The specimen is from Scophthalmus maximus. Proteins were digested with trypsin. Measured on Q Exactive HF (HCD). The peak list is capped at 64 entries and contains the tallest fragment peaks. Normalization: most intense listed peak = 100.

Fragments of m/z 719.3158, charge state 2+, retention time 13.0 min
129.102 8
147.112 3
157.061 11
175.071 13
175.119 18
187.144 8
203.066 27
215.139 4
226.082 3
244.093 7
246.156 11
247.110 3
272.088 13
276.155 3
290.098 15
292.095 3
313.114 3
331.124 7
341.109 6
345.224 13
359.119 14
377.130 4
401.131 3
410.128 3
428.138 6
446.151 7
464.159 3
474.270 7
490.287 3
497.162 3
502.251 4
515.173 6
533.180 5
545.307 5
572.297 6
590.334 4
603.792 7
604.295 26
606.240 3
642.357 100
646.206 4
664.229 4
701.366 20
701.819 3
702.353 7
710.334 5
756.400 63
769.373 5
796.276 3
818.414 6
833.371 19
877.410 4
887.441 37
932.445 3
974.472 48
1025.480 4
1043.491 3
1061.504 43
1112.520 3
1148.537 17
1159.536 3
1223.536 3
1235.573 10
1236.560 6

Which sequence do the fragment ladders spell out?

Given a precursor m/z of 719.3158 and a charge of 2+, the neutral mass equals 1436.617 Da.

Beginning at water plus a proton (19.018), read the y ions from the C-terminus:
y1 175.119: +156.101 = R
y2 246.156: +71.037 = A
y3 345.224: +99.068 = V
y4 474.270: +129.046 = E
y5 545.307: +71.037 = A
y6 642.357: +97.050 = P
y7 756.400: +114.043 = N
y8 887.441: +131.041 = M
y9 974.472: +87.031 = S
y10 1061.504: +87.032 = S
y11 1148.537: +87.033 = S
y12 1235.573: +87.036 = S
Gap between the last y ion and the whole peptide (MH+): 202.05 = a gap that could be D + S

Start at 1.007 (a proton) and follow the b series from the N-terminus:
b2 203.066: +202.059 = a gap that could be A + M, or D + S
b3 290.098: +87.032 = S
b4 377.130: +87.032 = S
b5 464.159: +87.029 = S
b? 796.276: +332.117 = an unassigned stretch

Reading, N- to C-terminus: <202.059>SSSSMNPAEVAR (unresolved stretches are given as masses).

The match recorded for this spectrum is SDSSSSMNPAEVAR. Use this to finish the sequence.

202.059 = SD (calculated 202.059)
Total: 1436.620 Da calculated, 1436.617 Da from the precursor.

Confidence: 99%
Assigned peaks:
- y6, 642.357
- y7, 756.400
- y9, 974.472
- y10, 1061.504
- y8, 887.441
- b2, 203.066
- y1, 175.119
- y11, 1148.537
- b3, 290.098
- b4-H2O, 359.119
- a2, 175.071
- y3, 345.224
- b3-H2O, 272.088
- y2, 246.156
- y12, 1235.573
- b5-H2O, 446.151
- y4, 474.270
- b6-H2O, 533.180
- y5, 545.307
- b4, 377.130
- b7-H2O, 664.229
- b5, 464.159
- b8, 796.276
- y10-H2O, 1043.491